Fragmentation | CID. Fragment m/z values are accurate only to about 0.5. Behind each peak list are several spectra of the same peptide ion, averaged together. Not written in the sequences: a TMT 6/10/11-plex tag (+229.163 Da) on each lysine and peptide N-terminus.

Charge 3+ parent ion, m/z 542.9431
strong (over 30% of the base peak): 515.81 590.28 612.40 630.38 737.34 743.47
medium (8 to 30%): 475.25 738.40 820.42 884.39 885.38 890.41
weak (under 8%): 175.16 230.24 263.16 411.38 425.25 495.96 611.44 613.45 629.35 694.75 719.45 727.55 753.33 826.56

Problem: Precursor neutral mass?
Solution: Applying (m/z − 1.00728) × 3 yields 1625.807 Da.

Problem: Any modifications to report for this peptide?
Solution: Yes, this peptide has oxidation on M6.

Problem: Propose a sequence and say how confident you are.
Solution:
  VAETLM(+15.99)FDYHR | very high

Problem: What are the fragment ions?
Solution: 630.38 b4 | 737.34 y5 | 612.40 b4-H2O | 590.28 y4 | 743.47 b5 | 475.25 y3 | 884.39 y6 | 885.38 y6 isotope | 738.40 y5 isotope | 890.41 b6 | 175.16 y1 | 613.45 b4-H2O isotope

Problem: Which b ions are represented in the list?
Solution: b4, b5 and b6.